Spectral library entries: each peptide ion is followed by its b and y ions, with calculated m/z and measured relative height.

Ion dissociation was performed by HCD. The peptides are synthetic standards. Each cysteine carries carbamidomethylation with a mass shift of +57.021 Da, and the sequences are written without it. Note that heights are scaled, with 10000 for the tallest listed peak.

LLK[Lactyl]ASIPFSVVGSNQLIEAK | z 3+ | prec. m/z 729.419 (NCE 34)
1. moz: 147.113; rel: 1362; label: y(1)+
2. moz: 218.150; rel: 2417; label: y(2)+
3. moz: 227.175; rel: 1194; label: b(2)+
4. moz: 347.193; rel: 2356; label: y(3)+
5. moz: 398.252; rel: 1158; label: b(7)++
6. moz: 427.292; rel: 2832; label: b(3)+
7. moz: 460.277; rel: 2048; label: y(4)+
8. moz: 471.787; rel: 219; label: b(8)++
9. moz: 498.329; rel: 2126; label: b(4)+
10. moz: 515.303; rel: 199; label: b(9)++
11. moz: 529.796; rel: 360; label: y(10)++
12. moz: 573.361; rel: 1256; label: y(5)+
13. moz: 585.361; rel: 1934; label: b(5)+
14. moz: 698.445; rel: 4575; label: b(6)+
15. moz: 701.419; rel: 638; label: y(6)+
16. moz: 795.497; rel: 309; label: b(7)+
17. moz: 815.462; rel: 996; label: y(7)+
18. moz: 902.494; rel: 2742; label: y(8)+
19. moz: 959.516; rel: 10000; label: y(9)+
20. moz: 1058.584; rel: 4705; label: y(10)+
21. moz: 1157.652; rel: 493; label: y(11)+
22. moz: 1244.684; rel: 1063; label: y(12)+
23. moz: 1391.753; rel: 134; label: y(13)+
24. moz: 1488.806; rel: 166; label: y(14)+

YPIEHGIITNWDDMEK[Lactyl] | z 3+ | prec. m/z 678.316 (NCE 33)
1. moz: 110.071; rel: 754; label: y(1)++
2. moz: 261.123; rel: 2251; label: b(2)+
3. moz: 348.177; rel: 4221; label: y(2)+
4. moz: 374.207; rel: 504; label: b(3)+
5. moz: 479.217; rel: 6074; label: y(3)+
6. moz: 594.244; rel: 6069; label: y(4)+
7. moz: 709.271; rel: 9678; label: y(5)+
8. moz: 765.848; rel: 3271; label: y(12)++
9. moz: 830.370; rel: 855; label: y(13)++
10. moz: 886.912; rel: 2385; label: y(14)++
11. moz: 895.350; rel: 10000; label: y(6)+
12. moz: 923.499; rel: 3774; label: b(8)+
13. moz: 935.438; rel: 7109; label: y(15)++
14. moz: 1009.393; rel: 7305; label: y(7)+
15. moz: 1024.546; rel: 847; label: b(9)+
16. moz: 1110.441; rel: 7085; label: y(8)+
17. moz: 1138.589; rel: 2151; label: b(10)+

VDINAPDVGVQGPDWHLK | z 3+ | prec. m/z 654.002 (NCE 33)
1. moz: 147.113; rel: 3523; label: y(1)+
2. moz: 215.103; rel: 4446; label: b(2)+
3. moz: 260.197; rel: 1836; label: y(2)+
4. moz: 328.187; rel: 811; label: b(3)+
5. moz: 397.256; rel: 2708; label: y(3)+
6. moz: 398.211; rel: 842; label: y(6)++
7. moz: 426.722; rel: 352; label: y(7)++
8. moz: 442.230; rel: 506; label: b(4)+
9. moz: 490.751; rel: 593; label: y(8)++
10. moz: 513.267; rel: 1760; label: b(5)+
11. moz: 540.285; rel: 600; label: y(9)++
12. moz: 583.335; rel: 3835; label: y(4)+
13. moz: 618.330; rel: 1166; label: y(11)++
14. moz: 675.844; rel: 388; label: y(12)++
15. moz: 698.362; rel: 960; label: y(5)+
16. moz: 724.370; rel: 4204; label: y(13)++
17. moz: 759.889; rel: 944; label: y(14)++
18. moz: 795.415; rel: 3096; label: y(6)+
19. moz: 824.415; rel: 1034; label: b(8)+
20. moz: 852.436; rel: 10000; label: y(7)+
21. moz: 881.436; rel: 1108; label: b(9)+
22. moz: 907.447; rel: 854; label: b(17)++
23. moz: 980.495; rel: 2739; label: y(8)+
24. moz: 980.505; rel: 2739; label: b(10)+
25. moz: 1079.563; rel: 1482; label: y(9)+
26. moz: 1136.585; rel: 7461; label: y(10)+
27. moz: 1235.653; rel: 1868; label: y(11)+
28. moz: 1350.680; rel: 1120; label: y(12)+
29. moz: 1447.733; rel: 2245; label: y(13)+